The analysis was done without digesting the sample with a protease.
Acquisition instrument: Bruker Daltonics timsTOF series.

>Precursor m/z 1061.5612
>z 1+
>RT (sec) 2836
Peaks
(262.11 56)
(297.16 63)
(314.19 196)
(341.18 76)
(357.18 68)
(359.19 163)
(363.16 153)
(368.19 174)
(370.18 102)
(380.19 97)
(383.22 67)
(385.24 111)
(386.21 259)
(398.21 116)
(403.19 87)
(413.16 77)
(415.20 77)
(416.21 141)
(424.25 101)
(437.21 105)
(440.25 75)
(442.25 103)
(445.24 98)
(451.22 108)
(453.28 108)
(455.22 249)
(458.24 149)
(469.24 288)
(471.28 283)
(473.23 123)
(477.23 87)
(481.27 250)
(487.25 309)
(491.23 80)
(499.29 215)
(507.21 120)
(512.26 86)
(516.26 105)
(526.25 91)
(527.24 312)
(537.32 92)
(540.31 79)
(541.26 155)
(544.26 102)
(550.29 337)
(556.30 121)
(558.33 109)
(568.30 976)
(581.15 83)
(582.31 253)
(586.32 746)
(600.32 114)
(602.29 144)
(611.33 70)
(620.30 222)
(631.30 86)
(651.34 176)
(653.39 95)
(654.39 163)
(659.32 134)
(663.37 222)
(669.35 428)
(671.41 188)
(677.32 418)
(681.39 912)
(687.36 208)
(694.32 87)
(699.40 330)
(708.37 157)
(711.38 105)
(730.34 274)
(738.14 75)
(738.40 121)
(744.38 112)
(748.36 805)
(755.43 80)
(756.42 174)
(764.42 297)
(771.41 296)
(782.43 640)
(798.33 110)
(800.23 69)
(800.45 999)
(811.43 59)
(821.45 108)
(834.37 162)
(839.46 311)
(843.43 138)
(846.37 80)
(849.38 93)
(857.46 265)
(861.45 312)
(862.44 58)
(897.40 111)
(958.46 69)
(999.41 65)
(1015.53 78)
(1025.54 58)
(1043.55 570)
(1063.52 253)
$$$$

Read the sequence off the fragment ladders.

The neutral mass calculated from the precursor m/z 1061.5612 and charge 1+ is 1060.554 Da.

For the y series, read from the C-terminus and start from water plus a proton (19.018):
y2 262.11: +243.09 = tentatively D + Q, or E + N, or G + W, order unknown
y3 363.16: +101.05 = T
y? 620.30: +257.14 = tentatively E + K, or R + T, order unknown
y? 677.32: +57.02 = G
y? 748.36: +71.04 = A
y? 861.45: +113.09 = L/I
MH+ - last y ion: 200.11 = tentatively L/I + S, or T + V, order unknown

b series, read from the N-terminus, starting from a proton (1.007):
b? 314.19: +313.18 = a gap, left open
b? 385.24: +71.05 = A
b? 442.25: +57.01 = G
b? 499.29: +57.04 = G
b? 586.32: +87.03 = S
b? 699.40: +113.08 = L/I
b? 800.45: +101.05 = T
b? 857.46: +57.01 = G
Gap between the last b ion and the whole peptide (MH+, less water): 186.09 = W

Together the steps give [200.11 Da]LAGGSLTGW, with each open stretch written as its mass. I and L are not distinguished.

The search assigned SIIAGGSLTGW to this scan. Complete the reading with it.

200.11: SI, 200.116 by calculation
Whole peptide: calculated 1060.555 Da, measured 1060.554.

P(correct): 99%
What each peak is:
| m/z | ion |
|---|---|
| 262.11 | y2 |
| 314.19 | b3 |
| 359.19 | internal GSLT |
| 363.16 | y3 |
| 385.24 | b4 |
| 424.25 | b5-H2O |
| 442.25 | b5 |
| 458.24 | y4-H2O |
| 481.27 | b6-H2O |
| 499.29 | b6 |
| 558.33 | a7 |
| 568.30 | b7-H2O |
| 586.32 | b7 |
| 602.29 | y6-H2O |
| 620.30 | y6 |
| 659.32 | y7-H2O |
| 671.41 | a8 |
| 677.32 | y7 |
| 681.39 | b8-H2O |
| 699.40 | b8 |
| 730.34 | y8-H2O |
| 748.36 | y8 |
| 782.43 | b9-H2O |
| 800.45 | b9 |
| 839.46 | b10-H2O |
| 843.43 | y9-H2O |
| 857.46 | b10 |
| 861.45 | y9 |
| 862.44 | y9 M+1 |
| 1043.55 | precursor-H2O |